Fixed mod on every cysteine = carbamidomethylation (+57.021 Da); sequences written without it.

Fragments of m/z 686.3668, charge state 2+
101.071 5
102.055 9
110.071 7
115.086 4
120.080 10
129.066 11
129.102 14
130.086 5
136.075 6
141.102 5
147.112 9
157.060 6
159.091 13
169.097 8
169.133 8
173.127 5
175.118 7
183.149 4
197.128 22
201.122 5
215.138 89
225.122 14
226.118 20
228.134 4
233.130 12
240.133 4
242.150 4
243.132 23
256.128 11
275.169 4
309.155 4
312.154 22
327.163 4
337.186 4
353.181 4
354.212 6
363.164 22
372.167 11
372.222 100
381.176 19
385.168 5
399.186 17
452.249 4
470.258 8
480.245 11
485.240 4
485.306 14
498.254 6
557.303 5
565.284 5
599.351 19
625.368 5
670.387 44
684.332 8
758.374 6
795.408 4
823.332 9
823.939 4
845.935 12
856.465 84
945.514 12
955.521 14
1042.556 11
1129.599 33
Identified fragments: y1 +K 147.112 | y2 +Q 275.169 | y3 +P 372.222 | y4 +L 485.306 | y5 +N 599.351 | y6 +A 670.387 | y7 +W 856.465 | y8 +V 955.521 | y9 +S 1042.556 | y10 +S 1129.599 | b2 +EI 243.132 | y1-H2O 129.102 | y1-NH3 130.086 | y3-H2O 354.212 | b2-H2O 225.122 | b3-H2O 312.154 | b4-H2O 399.186 | b5-H2O 498.254 | b6-H2O 684.332 | a1 102.055 | a2 215.138 | internal IS-CO 173.127 | internal IS 201.122 | internal PQ 226.118 | internal NL 228.134 | internal WAN 372.167 | Q immonium 101.071 | W immonium 159.091
Peptide call: EISSVWANLPQK
Certainty: confident, 99%
Competing matches: none
Modified residues: none | Precursor mass error: -0.3 ppm | Bond coverage: 10 of 11 | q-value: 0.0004 | Order not fixed by the main ion series: E1-I2

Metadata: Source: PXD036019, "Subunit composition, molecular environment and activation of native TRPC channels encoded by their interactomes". Species listed for the study: Mus musculus and Rattus norvegicus. Experimental condition: material: brain plasma membrane-enriched fraction; genotype: TRPC1 knockout; treatment: affinity purification with anti-TRPC1 antibodies (1A+1B); extract: solubilised in ComplexioLyte CL-91. Digestion of the proteins employed trypsin.